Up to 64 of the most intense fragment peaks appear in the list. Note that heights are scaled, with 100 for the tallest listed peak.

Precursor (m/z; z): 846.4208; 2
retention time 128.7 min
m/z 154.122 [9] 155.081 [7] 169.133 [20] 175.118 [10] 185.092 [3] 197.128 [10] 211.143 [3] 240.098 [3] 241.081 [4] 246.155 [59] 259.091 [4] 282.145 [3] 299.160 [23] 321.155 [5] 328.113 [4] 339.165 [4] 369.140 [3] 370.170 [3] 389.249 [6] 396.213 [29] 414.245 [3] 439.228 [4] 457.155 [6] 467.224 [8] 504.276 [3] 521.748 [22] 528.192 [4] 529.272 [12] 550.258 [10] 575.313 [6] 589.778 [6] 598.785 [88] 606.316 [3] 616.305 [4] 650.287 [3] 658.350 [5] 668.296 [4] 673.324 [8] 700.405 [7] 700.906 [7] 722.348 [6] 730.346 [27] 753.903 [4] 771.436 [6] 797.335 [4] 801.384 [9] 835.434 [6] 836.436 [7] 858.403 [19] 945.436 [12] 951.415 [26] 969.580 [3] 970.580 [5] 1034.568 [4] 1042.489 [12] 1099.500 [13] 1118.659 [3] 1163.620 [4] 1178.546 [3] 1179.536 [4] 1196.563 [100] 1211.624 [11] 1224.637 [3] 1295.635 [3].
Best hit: ADLPVPGPSGAGGSPADAR (confidence 99%)
Molecular formula: C71H114N22O26
Monoisotopic mass: 1690.8275 Da
Precursor error: -0.2 ppm
Explained intensity: 68%
Bond coverage: 13 of 18
Protein: GYF domain-containing protein (CHLRE_17g727100v5, A8J6R5)
Organism: Chlamydomonas reinhardtii
Neutral mass: 1690.827 Da
Peptide ends: one end was not made by the enzyme
Residues the ladder does not order: A1-P4, P15-D17
Peak labels:
1196.563	y14
598.785	y14++
246.155	y2
730.346	y8
521.748	y12++
169.133	int(PV-CO)
858.403	y10
1099.500	y13
529.272	y5
1042.489	y12
945.436	y11
550.258	y13++
197.128	int(PV)
175.118	y1
801.384	y9
673.324	y7
467.224	int(PGPSGA)
155.081	int(PG)
575.313	b6-H2O
589.778	y14-H2O++
339.165	int(PGPS)
1179.536	y14-NH3
616.305	y6
185.092	int(PS)
211.143	int(LP)
370.170	int(PSGAG)
1295.635	y15
1178.546	y14-H2O
282.145	b3-H2O

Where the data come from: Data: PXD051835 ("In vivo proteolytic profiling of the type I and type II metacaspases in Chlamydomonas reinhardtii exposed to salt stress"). The sample was prepared from Chlamydomonas reinhardtii. The study maps in vivo protease substrates of the two metacaspases (type I and type II) of the green alga Chlamydomonas reinhardtii under standard conditions and salt stress. Wild type and each metacaspase mutant were differentially labelled at protein N-termini, mixed 1:1, and N-terminal peptides enriched, giving four mixed samples (two mutants by two conditions). Peptides were generated by digestion with trypsin. Peptides were fragmented with HCD and the spectra were recorded on Q Exactive HF.